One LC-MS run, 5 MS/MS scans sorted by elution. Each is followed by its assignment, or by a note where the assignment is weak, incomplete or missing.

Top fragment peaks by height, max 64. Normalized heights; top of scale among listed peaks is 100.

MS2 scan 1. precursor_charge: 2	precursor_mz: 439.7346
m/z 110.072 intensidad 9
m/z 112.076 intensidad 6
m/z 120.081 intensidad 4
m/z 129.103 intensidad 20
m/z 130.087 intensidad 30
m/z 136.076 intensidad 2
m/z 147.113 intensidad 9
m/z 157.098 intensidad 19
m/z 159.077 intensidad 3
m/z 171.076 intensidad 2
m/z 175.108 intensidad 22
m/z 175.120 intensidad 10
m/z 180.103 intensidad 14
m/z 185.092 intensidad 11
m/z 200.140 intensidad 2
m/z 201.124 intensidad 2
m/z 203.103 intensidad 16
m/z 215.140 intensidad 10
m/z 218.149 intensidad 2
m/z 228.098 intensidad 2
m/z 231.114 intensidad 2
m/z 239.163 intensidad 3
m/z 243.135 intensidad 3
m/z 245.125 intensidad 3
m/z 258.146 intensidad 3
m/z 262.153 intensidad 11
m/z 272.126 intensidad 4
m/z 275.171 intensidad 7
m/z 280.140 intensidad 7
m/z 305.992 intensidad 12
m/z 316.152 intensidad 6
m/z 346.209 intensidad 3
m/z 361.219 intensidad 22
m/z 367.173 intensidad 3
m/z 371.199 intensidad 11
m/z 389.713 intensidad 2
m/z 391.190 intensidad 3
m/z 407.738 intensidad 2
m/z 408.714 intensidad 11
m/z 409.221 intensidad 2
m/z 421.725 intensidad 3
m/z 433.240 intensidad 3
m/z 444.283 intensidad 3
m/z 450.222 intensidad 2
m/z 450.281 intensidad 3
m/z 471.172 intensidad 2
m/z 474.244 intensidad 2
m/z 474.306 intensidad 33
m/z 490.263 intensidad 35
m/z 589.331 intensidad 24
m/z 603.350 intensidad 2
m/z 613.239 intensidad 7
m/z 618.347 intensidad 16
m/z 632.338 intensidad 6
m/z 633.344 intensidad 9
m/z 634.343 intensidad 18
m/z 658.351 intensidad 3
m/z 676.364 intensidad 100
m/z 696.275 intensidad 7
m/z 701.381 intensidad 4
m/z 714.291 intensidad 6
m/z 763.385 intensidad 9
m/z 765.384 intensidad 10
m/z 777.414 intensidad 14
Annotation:
175.120  y1
262.153  y2
361.219  y3
474.306  y4
589.331  y5
676.364  y6
777.414  y7
203.103  b2
245.125  y2-NH3
658.351  y6-H2O
185.092  b2-H2O
272.126  b3-H2O
175.108  a2
316.152  int SDL
Matches:
1. TTSDLVSR | confident
Bonds covered: 7 of 7
Another precursor seems to contribute: AAHSMDTLGSAGAK [z=3] - y1 147.113, y2 218.149, y3 275.171, b3 280.140, y4 346.209, b4 367.173, y5 433.240, y6 490.263, y7 603.350, b6 613.239, b7 714.291

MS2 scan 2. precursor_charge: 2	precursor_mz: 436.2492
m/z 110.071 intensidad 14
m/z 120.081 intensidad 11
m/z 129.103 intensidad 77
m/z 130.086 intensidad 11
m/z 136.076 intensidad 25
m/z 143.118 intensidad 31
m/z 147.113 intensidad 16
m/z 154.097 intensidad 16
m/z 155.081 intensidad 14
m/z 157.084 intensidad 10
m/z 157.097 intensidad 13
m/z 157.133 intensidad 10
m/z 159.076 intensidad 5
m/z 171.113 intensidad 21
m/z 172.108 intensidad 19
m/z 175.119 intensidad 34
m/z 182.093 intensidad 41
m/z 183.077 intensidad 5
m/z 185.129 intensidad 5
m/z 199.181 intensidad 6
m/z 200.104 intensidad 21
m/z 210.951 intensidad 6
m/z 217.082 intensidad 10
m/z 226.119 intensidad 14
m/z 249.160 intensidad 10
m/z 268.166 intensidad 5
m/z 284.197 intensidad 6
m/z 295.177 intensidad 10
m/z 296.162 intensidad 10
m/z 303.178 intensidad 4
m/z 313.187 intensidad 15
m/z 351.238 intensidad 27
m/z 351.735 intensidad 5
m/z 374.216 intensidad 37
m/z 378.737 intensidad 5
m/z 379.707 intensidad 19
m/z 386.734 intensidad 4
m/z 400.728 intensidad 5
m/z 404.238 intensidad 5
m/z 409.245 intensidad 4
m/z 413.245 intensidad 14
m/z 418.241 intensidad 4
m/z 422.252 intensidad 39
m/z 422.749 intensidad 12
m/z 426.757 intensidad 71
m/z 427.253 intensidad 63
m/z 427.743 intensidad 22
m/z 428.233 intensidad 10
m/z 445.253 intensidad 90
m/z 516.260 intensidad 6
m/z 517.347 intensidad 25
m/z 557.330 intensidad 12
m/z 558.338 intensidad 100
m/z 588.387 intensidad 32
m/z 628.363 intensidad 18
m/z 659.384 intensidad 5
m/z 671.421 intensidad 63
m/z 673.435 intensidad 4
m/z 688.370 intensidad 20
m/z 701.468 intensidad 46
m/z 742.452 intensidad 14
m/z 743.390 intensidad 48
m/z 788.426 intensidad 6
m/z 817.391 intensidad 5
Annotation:
175.119  y1
303.178  y2
374.216  y3
445.253  y4
558.338  y5
671.421  y6
742.452  y7
200.104  b2
313.187  b3
182.093  b2-H2O
183.077  b2-NH3
295.177  b3-H2O
296.162  b3-NH3
409.245  b4-NH3
172.108  a2
426.757  p-H2O(2+)
427.253  p-NH3(2+)
157.133  int AI-CO
185.129  int AI
Matches:
1. QAILAAQR via the M+1 peak | probable
Bonds covered: 7 of 7

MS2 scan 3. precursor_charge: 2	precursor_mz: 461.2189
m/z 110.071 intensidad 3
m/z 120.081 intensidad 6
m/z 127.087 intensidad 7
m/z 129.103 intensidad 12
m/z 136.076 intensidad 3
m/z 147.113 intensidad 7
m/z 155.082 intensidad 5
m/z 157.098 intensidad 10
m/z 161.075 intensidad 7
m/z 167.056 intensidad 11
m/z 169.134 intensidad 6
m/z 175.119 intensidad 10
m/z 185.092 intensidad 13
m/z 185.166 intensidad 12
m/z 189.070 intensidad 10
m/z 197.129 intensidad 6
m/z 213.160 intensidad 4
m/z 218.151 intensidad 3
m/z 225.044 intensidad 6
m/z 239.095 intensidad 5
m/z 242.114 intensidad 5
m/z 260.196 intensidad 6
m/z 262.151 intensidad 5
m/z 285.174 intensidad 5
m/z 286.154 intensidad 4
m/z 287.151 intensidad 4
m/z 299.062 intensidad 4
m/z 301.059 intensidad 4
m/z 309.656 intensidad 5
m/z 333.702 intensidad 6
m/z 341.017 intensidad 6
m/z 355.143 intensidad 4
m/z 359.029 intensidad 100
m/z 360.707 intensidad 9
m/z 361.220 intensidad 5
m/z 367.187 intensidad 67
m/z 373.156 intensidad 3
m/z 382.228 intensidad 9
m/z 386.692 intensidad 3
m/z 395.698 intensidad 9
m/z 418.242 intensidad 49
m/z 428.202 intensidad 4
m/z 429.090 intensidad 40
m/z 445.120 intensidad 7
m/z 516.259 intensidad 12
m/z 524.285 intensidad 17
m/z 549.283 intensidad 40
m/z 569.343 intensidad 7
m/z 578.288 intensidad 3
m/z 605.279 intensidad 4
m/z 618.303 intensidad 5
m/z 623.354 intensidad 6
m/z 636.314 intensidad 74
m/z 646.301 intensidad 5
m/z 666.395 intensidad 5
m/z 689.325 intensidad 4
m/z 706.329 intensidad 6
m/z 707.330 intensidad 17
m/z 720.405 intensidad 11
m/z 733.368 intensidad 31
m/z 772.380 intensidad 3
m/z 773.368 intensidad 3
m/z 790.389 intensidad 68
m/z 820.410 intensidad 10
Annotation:
175.119  y1
262.151  y2
361.220  y3
418.242  y4
549.283  y5
636.314  y6
733.368  y7
367.187  y7(2+)
790.389  y8
395.698  y8(2+)
189.070  b2
373.156  b4
618.303  y6-H2O
309.656  y6-H2O(2+)
772.380  y8-H2O
773.368  y8-NH3
386.692  y8-H2O(2+)
355.143  b4-H2O
161.075  a2
127.087  int GP-CO
129.103  int GV-CO
155.082  int GP
157.098  int GV
185.092  int PS
242.114  int GPS
Matches:
1. MGPSMGVSR | confident
Bonds covered: 8 of 8

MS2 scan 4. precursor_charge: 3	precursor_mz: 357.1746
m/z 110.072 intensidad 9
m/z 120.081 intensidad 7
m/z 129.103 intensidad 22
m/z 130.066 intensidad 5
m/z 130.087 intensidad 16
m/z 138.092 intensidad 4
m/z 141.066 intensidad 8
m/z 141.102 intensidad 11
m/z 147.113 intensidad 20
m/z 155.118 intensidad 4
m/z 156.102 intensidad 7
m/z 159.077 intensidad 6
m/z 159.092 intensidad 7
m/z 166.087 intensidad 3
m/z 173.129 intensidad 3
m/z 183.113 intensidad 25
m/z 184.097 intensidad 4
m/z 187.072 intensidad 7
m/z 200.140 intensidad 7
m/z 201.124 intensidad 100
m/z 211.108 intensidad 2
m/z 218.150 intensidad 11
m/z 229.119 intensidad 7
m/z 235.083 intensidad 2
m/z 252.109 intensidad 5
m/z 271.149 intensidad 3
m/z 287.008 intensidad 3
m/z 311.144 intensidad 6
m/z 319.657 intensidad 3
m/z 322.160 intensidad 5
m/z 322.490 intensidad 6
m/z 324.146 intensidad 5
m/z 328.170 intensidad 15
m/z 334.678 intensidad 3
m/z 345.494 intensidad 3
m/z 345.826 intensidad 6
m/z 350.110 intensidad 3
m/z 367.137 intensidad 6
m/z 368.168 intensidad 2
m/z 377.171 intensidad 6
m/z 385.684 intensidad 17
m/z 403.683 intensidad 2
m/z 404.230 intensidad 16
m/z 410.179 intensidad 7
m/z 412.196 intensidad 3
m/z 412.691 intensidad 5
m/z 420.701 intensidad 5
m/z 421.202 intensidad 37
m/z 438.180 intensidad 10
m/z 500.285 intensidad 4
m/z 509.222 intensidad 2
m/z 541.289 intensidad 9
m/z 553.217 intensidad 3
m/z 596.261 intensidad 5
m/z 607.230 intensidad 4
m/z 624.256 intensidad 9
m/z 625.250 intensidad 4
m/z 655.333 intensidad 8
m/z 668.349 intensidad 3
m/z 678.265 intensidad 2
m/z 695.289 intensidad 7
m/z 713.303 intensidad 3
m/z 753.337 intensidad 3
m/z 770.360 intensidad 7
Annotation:
147.113  y1
218.150  y2
404.230  y3
541.289  y4
271.149  y4(2+)
655.333  y5
328.170  y5(2+)
770.360  y6
385.684  y6(2+)
421.202  y7(2+)
229.119  b2
129.103  y1-H2O
130.087  y1-NH3
200.140  y2-H2O
319.657  y5-NH3(2+)
753.337  y6-NH3
377.171  y6-NH3(2+)
412.196  y7-H2O(2+)
412.691  y7-NH3(2+)
211.108  b2-H2O
201.124  a2
159.077  int AD-CO
187.072  int AD
252.109  int NH
324.146  int HW
367.137  int DNH
553.217  int DNHW
110.072  imm. H
159.092  imm. W
Matches:
1. N(deam)LADNHWAK | confident
Bonds covered: 7 of 8

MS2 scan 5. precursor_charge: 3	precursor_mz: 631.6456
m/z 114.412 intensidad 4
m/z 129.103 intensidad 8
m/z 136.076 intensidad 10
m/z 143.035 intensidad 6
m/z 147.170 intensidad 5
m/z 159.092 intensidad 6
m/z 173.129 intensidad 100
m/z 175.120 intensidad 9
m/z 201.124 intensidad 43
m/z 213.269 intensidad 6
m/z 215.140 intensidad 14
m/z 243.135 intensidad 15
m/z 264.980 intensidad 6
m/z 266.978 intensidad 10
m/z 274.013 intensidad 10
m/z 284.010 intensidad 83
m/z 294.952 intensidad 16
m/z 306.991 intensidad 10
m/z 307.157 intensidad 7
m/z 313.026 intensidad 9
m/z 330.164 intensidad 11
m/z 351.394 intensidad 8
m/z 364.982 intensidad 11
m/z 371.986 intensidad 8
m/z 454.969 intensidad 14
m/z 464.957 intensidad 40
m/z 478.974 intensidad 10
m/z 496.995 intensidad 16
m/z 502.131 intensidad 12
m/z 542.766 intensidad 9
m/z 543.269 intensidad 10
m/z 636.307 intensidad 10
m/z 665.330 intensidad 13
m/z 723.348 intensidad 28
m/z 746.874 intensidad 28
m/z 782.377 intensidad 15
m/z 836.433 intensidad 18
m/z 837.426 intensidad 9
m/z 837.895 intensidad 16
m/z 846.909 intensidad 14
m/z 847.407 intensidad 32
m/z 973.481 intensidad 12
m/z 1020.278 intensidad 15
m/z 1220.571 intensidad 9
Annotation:
175.120  y1
636.307  y6
723.348  y7
836.433  y8
973.481  y9
665.330  y12(2+)
746.874  y13(2+)
782.377  y14(2+)
846.909  y15(2+)
201.124  b2
330.164  b3
542.766  y10-NH3(2+)
837.895  y15-H2O(2+)
173.129  a2
215.140  int LE-CO
243.135  int LE
136.076  imm. Y
543.269  y10-NH3(2+) M+1
Matches:
1. SLEAYLN(deam)QHLSGFGAER | likely
2. SLEAYLNQ(deam)HLSGFGAER | unlikely

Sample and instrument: The biological source of the sample is Homo sapiens. For digestion, trypsin was used. The experiment used HCD for fragmentation.